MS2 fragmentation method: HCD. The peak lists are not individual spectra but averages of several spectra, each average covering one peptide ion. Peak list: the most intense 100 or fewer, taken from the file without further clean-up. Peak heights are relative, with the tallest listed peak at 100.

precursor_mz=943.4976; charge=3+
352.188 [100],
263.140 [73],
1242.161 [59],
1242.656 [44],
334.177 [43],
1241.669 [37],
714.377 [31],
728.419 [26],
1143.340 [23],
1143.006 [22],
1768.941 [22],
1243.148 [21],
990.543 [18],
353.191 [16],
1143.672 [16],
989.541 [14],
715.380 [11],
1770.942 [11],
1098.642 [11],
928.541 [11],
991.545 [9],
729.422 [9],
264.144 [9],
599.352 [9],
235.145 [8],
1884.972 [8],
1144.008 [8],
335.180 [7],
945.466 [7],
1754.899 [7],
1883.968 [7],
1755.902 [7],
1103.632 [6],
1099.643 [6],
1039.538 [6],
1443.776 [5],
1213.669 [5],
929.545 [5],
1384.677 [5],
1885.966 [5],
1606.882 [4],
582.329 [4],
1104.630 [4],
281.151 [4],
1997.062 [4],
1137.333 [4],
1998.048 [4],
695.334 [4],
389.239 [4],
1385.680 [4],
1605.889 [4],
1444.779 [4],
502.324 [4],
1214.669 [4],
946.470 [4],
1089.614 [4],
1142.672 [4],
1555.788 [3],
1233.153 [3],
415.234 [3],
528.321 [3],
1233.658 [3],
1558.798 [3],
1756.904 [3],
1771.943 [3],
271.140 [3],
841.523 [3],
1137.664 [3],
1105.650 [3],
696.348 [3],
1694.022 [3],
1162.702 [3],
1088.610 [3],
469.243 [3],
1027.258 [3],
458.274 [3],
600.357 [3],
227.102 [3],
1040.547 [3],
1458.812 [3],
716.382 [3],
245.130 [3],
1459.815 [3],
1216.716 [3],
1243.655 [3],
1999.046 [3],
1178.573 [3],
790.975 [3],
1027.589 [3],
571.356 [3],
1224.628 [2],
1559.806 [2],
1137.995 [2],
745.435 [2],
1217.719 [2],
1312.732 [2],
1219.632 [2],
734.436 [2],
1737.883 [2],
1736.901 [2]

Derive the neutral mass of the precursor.
It comes to 2827.471 Da, via (m/z − 1.00728) × 3.

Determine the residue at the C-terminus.
K, that is, lysine.

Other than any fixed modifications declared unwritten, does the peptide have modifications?
Modifications to report: none.

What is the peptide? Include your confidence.
MSKSKGNVIDPLDMVDGISLPELLEK
Estimated probability: 99%

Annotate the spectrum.
271.140,GNV internal
389.239,y3
502.324,y4
728.419,y6
729.422,y6 M+1
928.541,y8
929.545,y8 M+1
1098.642,y10
1099.643,y10 M+1
1213.669,y11
1214.669,y11 M+1
1233.153,y23-NH3^2
1233.658,y23-NH3^2 M+1
1241.669,y23^2
1242.161,y23^2 M+1
1242.656,y23^2 M+2
1243.148,y23^2 M+3
1312.732,y12
1443.776,y13
1444.779,y13 M+1
1558.798,y14
1559.806,y14 M+1
1768.941,y16
1883.968,y17
1884.972,y17 M+1
1885.966,y17 M+2
1997.062,y18
1998.048,y18 M+1
1999.046,y18 M+2

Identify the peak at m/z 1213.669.
The m/z 1213.669 peak is y11, meaning the last 11 residues (DGISLPELLEK), charge 1+.